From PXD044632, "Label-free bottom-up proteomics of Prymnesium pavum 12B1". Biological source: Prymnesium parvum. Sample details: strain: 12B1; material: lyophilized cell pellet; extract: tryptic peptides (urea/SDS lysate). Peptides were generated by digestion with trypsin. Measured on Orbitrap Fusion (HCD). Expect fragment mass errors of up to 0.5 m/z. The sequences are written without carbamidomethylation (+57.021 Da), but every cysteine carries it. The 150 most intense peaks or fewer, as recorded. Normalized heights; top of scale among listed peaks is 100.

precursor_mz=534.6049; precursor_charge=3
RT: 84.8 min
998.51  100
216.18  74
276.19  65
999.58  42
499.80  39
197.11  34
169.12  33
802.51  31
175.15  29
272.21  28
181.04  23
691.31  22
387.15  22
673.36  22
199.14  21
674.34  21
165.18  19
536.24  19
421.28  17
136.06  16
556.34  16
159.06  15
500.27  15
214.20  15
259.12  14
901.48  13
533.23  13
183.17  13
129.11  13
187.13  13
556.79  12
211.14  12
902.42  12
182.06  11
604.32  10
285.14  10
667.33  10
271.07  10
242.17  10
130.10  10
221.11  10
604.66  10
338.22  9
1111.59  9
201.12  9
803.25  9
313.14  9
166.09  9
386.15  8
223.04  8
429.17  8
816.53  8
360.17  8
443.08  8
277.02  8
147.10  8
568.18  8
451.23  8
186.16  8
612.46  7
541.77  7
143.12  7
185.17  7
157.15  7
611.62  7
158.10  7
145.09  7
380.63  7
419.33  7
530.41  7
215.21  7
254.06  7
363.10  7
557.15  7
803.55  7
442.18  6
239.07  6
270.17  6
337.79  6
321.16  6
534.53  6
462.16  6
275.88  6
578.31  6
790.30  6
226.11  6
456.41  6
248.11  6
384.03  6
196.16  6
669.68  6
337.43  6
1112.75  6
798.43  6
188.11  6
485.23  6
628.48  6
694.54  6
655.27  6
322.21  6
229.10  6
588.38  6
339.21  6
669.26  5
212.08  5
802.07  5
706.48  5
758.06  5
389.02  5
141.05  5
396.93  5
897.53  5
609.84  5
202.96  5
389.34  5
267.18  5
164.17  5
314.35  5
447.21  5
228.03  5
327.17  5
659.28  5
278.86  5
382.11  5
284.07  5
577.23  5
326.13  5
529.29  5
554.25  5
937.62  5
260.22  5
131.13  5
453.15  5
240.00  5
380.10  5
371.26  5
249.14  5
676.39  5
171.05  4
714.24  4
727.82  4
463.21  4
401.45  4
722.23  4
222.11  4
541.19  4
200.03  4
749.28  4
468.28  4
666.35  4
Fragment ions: y1 175.15; y3 421.28; y3 2+ 211.14; y5 673.36; y6 802.51; y7 901.48; y8 998.51; y8 2+ 499.80; y9 1111.59; y9 2+ 556.34; b2 216.18; b3 363.10; b5 604.32; b2-NH3 199.14; y8 13C 999.58; y9 13C 1112.75
Best hit: SQFQLPVEHDFVR, probability 0.99
Modifications: none | Chemical formula: C73H108N20O21 | Theoretical neutral mass: 1600.7998 Da | Precursor error: -4.3 ppm | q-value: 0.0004 | Measured neutral mass: 1600.793 Da